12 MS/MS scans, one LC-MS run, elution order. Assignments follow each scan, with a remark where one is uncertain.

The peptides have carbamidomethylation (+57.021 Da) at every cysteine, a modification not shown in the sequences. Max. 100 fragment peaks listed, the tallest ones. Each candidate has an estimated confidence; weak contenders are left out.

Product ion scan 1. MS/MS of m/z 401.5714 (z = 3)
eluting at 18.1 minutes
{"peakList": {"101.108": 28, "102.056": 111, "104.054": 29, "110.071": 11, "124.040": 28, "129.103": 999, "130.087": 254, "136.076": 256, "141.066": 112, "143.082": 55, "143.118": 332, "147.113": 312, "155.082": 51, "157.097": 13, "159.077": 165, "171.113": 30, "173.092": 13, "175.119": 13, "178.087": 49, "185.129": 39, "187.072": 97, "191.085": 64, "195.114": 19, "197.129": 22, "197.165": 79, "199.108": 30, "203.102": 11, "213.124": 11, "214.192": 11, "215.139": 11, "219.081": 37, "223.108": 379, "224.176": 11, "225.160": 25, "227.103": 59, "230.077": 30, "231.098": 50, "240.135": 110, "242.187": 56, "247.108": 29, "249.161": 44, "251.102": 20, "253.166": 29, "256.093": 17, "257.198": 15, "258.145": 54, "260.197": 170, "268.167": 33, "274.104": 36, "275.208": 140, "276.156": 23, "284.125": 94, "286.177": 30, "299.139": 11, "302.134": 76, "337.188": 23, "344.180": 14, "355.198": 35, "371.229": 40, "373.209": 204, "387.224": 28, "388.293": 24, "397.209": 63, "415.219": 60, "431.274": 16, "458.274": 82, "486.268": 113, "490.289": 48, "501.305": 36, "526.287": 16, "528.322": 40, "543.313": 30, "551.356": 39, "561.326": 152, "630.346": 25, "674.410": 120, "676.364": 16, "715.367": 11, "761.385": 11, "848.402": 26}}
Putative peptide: no reliable match

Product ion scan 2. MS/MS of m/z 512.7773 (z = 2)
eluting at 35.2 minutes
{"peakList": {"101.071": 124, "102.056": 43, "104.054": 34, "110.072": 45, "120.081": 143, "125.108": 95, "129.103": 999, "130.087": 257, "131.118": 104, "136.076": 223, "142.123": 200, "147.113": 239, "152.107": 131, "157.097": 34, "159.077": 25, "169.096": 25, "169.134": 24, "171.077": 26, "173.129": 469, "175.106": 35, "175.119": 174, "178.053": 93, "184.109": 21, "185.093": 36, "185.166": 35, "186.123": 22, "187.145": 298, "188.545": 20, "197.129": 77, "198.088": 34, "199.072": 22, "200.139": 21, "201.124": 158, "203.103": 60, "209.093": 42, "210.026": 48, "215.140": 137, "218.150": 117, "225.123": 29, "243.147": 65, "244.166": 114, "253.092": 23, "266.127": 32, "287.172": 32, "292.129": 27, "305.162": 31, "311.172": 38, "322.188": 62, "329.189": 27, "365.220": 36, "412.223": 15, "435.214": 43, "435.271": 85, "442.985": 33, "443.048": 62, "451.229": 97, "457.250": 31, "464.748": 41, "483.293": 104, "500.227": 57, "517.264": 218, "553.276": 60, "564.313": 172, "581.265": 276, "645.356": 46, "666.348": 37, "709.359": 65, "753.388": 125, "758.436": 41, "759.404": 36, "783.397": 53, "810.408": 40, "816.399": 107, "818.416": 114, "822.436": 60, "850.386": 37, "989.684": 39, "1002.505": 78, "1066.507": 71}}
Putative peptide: TGSISKEFR
Confidence: tentative, 55%
Not ruled out: ASISIYNTR - speculative, 15%
More than one sequence is compatible with the scan.
Peak labels for the first candidate:
| m/z | ion |
|---|---|
| 102.056 | E immonium |
| 120.081 | F immonium |
| 159.077 | b(2) |
| 175.119 | y(1) |
| 305.162 | y(2)-NH3 |
| 322.188 | y(2) |
| 451.229 | y(3) |
| 666.348 | y(5) |

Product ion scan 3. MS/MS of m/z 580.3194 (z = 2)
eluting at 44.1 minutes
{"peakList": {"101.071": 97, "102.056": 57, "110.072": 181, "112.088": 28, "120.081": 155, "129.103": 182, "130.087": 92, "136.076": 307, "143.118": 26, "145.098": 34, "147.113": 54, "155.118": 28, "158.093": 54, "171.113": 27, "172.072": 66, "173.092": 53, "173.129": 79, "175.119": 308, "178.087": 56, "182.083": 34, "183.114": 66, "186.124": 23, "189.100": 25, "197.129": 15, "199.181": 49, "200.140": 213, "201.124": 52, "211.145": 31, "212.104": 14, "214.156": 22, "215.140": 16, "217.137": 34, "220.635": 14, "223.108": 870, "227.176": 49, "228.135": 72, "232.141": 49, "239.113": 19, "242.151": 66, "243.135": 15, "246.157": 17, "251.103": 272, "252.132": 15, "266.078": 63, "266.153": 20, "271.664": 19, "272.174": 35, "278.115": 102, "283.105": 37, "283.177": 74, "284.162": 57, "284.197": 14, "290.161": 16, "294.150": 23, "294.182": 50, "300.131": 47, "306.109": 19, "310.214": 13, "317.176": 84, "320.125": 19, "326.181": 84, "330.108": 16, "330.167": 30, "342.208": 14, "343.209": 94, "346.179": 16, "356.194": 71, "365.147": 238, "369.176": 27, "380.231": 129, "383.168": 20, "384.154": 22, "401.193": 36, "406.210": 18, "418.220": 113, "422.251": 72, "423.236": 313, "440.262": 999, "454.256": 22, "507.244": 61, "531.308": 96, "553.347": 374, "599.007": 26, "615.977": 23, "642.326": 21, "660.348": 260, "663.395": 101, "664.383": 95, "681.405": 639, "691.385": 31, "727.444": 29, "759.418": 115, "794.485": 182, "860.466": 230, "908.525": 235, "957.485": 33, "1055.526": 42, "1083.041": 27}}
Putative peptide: no confident match
Seems to contain ions of: SYNIQLPPAR, 2+, precursor 579.82. Ions: y(1) 175.119, y(2) 246.157, b(2) 251.103, y(3) 343.209, b(3) 365.147, y(4) 440.262, y(5) 553.347, y(6) 681.405, y(7) 794.485

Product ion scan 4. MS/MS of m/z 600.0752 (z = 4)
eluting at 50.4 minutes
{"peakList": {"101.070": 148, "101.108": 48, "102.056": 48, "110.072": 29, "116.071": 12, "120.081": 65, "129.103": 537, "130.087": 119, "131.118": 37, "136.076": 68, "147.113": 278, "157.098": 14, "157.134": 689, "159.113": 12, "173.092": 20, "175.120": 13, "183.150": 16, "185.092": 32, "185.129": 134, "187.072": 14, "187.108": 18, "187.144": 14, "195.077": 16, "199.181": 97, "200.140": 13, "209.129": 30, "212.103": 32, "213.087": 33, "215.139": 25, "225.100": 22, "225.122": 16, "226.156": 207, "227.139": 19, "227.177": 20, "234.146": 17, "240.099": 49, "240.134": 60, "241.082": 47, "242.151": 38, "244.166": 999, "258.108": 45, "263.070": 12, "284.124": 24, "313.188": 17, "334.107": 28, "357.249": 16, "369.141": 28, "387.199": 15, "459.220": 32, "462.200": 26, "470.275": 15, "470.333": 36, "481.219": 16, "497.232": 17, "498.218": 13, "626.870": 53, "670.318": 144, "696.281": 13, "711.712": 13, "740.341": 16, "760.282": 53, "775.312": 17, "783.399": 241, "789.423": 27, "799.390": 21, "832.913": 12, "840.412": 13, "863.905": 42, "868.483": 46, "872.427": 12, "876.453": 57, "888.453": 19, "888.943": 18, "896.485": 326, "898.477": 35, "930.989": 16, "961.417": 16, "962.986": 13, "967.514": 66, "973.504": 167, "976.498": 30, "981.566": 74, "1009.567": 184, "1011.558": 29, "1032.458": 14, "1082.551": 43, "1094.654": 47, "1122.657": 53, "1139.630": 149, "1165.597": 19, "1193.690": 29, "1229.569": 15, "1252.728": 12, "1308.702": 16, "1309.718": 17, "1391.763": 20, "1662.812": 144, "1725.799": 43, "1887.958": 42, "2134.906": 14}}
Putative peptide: ALQEEKM[Oxidation]DALITERPADLLPK
Confidence: firm, 99%
Not ruled out: none in contention
Peak labels:
| m/z | ion |
|---|---|
| 101.070 | Q immonium |
| 101.108 | K immonium |
| 102.056 | E immonium |
| 129.103 | y(1)-H2O |
| 130.087 | y(1)-NH3 |
| 147.113 | y(1) |
| 157.134 | a(2) |
| 185.129 | b(2) |
| 226.156 | y(2)-H2O |
| 227.139 | y(2)-NH3 |
| 244.166 | y(2) |
| 284.124 | PAD internal |
| 313.188 | b(3) |
| 334.107 | M[Oxidation]DA internal |
| 357.249 | y(3) |
| 387.199 | TER internal |
| 462.200 | KM[Oxidation]DA internal |
| 470.333 | y(4) |
| 481.219 | b(8)++ |
| 626.870 | y(11)++ |
| 961.417 | b(8) |
| 1032.458 | b(9) |
| 1139.630 | y(10) |
| 1252.728 | y(11) |

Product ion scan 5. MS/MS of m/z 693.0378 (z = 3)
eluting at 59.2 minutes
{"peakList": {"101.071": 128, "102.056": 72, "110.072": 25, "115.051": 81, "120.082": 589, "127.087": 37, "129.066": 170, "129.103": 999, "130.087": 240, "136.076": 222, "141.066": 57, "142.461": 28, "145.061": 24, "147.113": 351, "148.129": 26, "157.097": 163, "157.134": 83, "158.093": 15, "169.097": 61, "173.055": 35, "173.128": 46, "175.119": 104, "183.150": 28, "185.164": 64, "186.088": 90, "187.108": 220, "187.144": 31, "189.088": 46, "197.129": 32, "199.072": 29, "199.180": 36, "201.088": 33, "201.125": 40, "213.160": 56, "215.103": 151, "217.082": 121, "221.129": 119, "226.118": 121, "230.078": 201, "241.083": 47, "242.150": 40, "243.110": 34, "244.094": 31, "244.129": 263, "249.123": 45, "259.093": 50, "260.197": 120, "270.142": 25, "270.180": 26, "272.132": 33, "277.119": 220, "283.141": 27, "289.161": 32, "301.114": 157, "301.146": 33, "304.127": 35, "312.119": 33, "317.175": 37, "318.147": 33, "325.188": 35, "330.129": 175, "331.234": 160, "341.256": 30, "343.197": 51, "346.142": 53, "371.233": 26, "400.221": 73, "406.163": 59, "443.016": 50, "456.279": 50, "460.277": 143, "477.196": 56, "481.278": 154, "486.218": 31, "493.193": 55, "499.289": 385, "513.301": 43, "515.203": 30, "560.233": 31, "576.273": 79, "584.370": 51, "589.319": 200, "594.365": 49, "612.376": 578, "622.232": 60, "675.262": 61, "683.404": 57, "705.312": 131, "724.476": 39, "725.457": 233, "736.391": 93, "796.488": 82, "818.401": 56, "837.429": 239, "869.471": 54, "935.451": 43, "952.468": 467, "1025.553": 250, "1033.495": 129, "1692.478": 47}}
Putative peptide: no reliable match
Seems to contain ions of: GVDKVIIAGGDVDTFEEAIK, 3+, precursor 692.70. Ions: y(1) 147.113, b(2) 157.097, y(2) 260.197, y(3) 331.234, b(4) 400.221, y(4) 460.277, b(5) 499.289, y(5) 589.319, b(6) 612.376, b(7) 725.457, y(6) 736.391, b(8) 796.488, y(7) 837.429, y(8) 952.468

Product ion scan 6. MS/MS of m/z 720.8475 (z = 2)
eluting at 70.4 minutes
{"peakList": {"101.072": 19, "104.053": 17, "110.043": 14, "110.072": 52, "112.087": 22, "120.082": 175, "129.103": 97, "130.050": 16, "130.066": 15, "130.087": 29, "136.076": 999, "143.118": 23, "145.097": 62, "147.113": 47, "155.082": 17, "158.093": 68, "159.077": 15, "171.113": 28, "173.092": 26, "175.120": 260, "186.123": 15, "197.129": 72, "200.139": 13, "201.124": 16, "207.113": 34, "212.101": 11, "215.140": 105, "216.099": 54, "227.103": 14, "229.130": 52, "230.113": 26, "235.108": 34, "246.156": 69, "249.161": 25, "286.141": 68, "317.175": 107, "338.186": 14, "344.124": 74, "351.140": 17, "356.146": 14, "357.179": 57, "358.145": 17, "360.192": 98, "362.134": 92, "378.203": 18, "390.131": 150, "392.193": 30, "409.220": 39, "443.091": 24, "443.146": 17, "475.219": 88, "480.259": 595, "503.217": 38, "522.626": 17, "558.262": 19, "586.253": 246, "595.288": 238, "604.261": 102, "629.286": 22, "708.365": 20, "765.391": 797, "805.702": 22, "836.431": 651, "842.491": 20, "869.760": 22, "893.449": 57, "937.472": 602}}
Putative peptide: no peptide assigned

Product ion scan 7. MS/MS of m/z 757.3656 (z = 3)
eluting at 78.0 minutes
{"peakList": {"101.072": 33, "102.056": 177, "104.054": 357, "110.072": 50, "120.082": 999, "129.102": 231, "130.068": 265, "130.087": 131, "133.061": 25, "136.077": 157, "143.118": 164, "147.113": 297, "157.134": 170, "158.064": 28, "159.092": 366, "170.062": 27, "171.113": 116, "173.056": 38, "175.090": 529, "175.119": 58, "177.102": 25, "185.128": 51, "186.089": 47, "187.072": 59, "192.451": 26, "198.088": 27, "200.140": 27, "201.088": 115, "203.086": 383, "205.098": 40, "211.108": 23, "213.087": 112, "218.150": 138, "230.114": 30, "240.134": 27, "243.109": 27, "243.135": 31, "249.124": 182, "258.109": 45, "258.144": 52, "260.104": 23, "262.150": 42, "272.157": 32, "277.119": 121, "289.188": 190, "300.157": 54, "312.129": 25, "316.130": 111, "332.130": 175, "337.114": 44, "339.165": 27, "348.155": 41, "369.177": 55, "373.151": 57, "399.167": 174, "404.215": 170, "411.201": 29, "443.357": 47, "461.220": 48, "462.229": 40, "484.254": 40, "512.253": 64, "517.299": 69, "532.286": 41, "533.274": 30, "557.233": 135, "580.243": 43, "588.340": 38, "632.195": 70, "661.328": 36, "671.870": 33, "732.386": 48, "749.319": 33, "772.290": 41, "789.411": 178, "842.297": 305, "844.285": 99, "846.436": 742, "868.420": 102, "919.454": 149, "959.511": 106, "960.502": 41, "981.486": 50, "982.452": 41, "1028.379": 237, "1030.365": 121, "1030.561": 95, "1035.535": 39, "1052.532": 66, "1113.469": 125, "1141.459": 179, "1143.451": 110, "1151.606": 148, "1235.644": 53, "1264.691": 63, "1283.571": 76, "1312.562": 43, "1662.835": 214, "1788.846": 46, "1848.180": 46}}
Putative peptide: none found

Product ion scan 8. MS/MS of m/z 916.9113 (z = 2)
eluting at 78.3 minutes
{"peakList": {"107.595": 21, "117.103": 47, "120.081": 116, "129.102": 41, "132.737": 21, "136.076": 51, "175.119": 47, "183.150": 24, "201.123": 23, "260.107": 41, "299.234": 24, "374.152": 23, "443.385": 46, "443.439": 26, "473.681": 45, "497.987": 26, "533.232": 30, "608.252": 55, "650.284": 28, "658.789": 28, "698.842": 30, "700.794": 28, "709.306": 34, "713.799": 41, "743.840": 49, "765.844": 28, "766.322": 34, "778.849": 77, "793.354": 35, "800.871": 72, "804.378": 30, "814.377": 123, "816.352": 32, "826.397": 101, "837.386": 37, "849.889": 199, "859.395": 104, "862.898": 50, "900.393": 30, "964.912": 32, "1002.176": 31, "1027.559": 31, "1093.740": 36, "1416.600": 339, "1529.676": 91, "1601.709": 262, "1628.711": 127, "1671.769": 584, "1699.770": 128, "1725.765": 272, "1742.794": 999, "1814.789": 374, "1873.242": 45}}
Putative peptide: no confident match

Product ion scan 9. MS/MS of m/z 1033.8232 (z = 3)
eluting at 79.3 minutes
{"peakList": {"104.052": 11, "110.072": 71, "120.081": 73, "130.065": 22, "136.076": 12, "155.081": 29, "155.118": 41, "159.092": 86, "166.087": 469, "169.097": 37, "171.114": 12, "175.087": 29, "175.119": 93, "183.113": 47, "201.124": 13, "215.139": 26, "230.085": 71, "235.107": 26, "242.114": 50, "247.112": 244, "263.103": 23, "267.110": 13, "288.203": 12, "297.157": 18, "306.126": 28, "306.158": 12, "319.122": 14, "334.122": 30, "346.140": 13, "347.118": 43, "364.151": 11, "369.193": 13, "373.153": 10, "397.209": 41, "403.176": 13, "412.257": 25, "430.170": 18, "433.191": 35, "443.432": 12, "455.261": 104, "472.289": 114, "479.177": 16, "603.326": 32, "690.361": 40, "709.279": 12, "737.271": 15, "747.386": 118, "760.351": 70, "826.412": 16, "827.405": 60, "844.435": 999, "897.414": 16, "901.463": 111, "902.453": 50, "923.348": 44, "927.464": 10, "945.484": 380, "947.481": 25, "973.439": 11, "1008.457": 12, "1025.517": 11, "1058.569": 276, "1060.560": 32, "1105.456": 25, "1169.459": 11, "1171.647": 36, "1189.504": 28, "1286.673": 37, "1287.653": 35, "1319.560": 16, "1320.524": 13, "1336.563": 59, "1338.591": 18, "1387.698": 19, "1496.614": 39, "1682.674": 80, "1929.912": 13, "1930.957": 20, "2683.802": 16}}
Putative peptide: VM[Oxidation]WCFYEHPAIDFTDIITPGSMPSLR
Confidence: firm, 99%
Not ruled out: none in contention
Peak labels:
| m/z | ion |
|---|---|
| 104.052 | M immonium |
| 110.072 | H immonium |
| 120.081 | F immonium |
| 136.076 | Y immonium |
| 155.081 | PG internal |
| 159.092 | W immonium |
| 169.097 | PA internal |
| 175.119 | y(1) |
| 183.113 | b(2)-CH4SO |
| 201.124 | SL internal |
| 215.139 | IT internal |
| 235.107 | DF-CO internal |
| 242.114 | PGS internal |
| 247.112 | b(2) |
| 263.103 | DF internal |
| 267.110 | EH internal |
| 288.203 | y(2) |
| 306.126 | M[Oxidation]W-CO internal |
| 306.158 | HPA internal |
| 319.122 | WC-CO internal |
| 334.122 | M[Oxidation]W internal |
| 346.140 | DFT-H2O internal |
| 347.118 | WC internal |
| 364.151 | DFT internal |
| 369.193 | b(3)-CH4SO |
| 373.153 | PGSM internal |
| 397.209 | PAID internal |
| 430.170 | YEH internal |
| 433.191 | b(3) |
| 455.261 | y(4)-NH3 |
| 472.289 | y(4) |
| 479.177 | DFTD internal |
| 603.326 | y(5) |
| 690.361 | y(6) |
| 747.386 | y(7) |
| 827.405 | y(8)-NH3 |
| 844.435 | y(8) |
| 945.484 | y(9) |
| 1025.517 | y(19)-H2O++ |
| 1058.569 | y(10) |
| 1105.456 | b(8)-CH4SO |
| 1169.459 | b(8) |
| 1171.647 | y(11) |
| 1286.673 | y(12) |

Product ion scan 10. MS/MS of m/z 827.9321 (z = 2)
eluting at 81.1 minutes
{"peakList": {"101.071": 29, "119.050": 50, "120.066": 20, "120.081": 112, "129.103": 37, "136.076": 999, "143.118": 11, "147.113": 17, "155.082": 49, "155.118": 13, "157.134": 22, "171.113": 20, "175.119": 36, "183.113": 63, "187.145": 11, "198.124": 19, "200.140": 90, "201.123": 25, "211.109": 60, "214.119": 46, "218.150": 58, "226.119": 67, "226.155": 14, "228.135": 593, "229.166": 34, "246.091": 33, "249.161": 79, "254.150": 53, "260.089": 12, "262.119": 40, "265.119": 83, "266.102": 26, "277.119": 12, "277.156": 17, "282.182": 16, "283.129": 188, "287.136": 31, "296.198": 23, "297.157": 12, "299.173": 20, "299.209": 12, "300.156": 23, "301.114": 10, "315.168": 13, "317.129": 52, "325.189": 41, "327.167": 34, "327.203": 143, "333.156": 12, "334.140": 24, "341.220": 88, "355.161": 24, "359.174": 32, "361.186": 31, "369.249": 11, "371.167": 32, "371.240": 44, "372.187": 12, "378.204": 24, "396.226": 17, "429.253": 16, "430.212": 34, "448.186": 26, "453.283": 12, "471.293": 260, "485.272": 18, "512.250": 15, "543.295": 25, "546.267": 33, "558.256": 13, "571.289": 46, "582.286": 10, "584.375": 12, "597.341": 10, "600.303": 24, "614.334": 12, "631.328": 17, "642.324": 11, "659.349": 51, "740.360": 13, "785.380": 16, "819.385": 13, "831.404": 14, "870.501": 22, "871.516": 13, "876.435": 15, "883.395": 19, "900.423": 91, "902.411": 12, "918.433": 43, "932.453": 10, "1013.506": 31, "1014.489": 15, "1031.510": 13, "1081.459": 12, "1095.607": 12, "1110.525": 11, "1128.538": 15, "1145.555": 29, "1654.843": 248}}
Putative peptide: no reliable match
Seems to contain ions of: INVFNADGSINLLYT, 2+, precursor 827.43. Ions: y(1) 120.066, b(2) 228.135, y(2) 283.129, b(3) 327.203, b(6) 659.349, b(8) 831.404, b(9) 918.433, b(10) 1031.510, b(11) 1145.555

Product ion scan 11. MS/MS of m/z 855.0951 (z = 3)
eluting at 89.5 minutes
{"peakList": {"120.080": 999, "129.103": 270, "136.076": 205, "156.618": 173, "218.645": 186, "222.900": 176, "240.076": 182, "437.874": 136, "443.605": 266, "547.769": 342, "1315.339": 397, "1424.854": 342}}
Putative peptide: unidentified

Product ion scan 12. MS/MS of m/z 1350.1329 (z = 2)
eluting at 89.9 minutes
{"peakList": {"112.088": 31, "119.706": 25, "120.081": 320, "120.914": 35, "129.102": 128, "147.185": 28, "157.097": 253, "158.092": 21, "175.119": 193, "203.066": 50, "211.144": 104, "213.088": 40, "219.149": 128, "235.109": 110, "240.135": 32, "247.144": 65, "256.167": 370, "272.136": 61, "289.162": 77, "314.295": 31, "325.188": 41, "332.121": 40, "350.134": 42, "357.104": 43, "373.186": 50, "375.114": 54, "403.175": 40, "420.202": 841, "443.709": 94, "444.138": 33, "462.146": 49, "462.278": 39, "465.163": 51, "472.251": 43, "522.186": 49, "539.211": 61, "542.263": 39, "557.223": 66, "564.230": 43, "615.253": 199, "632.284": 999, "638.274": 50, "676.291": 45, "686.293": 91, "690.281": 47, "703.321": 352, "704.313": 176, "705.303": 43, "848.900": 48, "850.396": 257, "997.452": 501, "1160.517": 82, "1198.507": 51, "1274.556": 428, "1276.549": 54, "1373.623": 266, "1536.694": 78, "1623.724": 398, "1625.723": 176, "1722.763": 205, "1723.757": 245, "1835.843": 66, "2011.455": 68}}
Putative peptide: GVVFSDDGSIVSYVNYFFAPDMNR
Confidence: firm, 99%
Not ruled out: none in contention
Peak labels:
| m/z | ion |
|---|---|
| 112.088 | R-NH3 immonium |
| 120.081 | F immonium |
| 129.102 | a(2) |
| 157.097 | b(2) |
| 158.092 | y(1)-NH3 |
| 175.119 | y(1) |
| 203.066 | SD internal |
| 213.088 | PD internal |
| 219.149 | VF-CO internal |
| 235.109 | FS internal |
| 247.144 | VF internal |
| 256.167 | b(3) |
| 272.136 | y(2)-NH3 |
| 289.162 | y(2) |
| 332.121 | FSD-H2O internal |
| 350.134 | FSD internal |
| 375.114 | SDDG internal |
| 403.175 | y(3)-NH3 |
| 420.202 | y(3) |
| 465.163 | FSDD internal |
| 472.251 | b(5)-H2O |
| 615.253 | y(5)-NH3 |
| 632.284 | y(5) |
| 686.293 | y(6)-NH3 |
| 703.321 | y(6) |
| 850.396 | y(7) |
| 997.452 | y(8) |
| 1160.517 | y(9) |
| 1274.556 | y(10) |
| 1373.623 | y(11) |
| 1536.694 | y(12) |
| 1623.724 | y(13) |
| 1722.763 | y(14) |
| 1723.757 | y(14) M+1 |
| 1835.843 | y(15) |

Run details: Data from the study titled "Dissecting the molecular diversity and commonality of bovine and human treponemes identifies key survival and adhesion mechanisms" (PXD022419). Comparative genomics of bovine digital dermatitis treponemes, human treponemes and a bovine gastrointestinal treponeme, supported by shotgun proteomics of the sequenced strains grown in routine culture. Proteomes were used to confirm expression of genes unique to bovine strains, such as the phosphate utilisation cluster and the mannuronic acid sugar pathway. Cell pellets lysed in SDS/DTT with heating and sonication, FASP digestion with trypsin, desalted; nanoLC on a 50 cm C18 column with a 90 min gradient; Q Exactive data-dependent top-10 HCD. Sample details: material: cell pellet. The peptides come from proteins digested with trypsin. Acquired on Q Exactive.